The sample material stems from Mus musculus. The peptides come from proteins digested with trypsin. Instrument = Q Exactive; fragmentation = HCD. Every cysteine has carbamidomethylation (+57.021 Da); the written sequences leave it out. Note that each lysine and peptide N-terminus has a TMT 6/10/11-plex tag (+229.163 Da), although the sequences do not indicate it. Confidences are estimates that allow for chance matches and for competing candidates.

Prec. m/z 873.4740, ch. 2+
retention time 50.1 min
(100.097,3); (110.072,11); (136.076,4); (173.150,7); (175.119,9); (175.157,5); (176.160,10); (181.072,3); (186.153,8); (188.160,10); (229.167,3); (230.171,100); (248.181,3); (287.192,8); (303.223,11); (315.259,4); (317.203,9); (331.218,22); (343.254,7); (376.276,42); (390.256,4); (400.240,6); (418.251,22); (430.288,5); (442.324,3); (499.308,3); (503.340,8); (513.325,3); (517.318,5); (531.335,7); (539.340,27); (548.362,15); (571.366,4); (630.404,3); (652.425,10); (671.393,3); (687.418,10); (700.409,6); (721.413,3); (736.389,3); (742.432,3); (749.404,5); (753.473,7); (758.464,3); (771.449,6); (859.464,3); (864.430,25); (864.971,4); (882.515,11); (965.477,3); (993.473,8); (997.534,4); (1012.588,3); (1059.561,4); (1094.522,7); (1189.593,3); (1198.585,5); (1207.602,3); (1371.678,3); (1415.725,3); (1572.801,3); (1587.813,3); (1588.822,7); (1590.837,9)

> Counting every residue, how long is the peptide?
10 residues in total.

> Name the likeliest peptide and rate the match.
TSIW(+31.99)DETLYK
Conf.: probable, 90%

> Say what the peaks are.
tag ion (230.17) | y1 (376.28) | y2 (539.34) | b5 (864.43) | b1 (331.22) | b2 (418.25) | a1 (303.22) | y5 (882.52) | y3 (652.43) | a3 (503.34) | b6 (993.47) | b3 (531.34) | y4 (753.47) | b7 (1094.52) | b2-H2O (400.24) | y7-NH3 (1198.59) | b4 (749.40) | a2 (390.26) | immonium Y (136.08) | y6 (997.53) | b8 (1207.60) | a6 (965.48) | b3-H2O (513.33) | a4 (721.41) | y9 (1415.73) | b8-H2O (1189.59)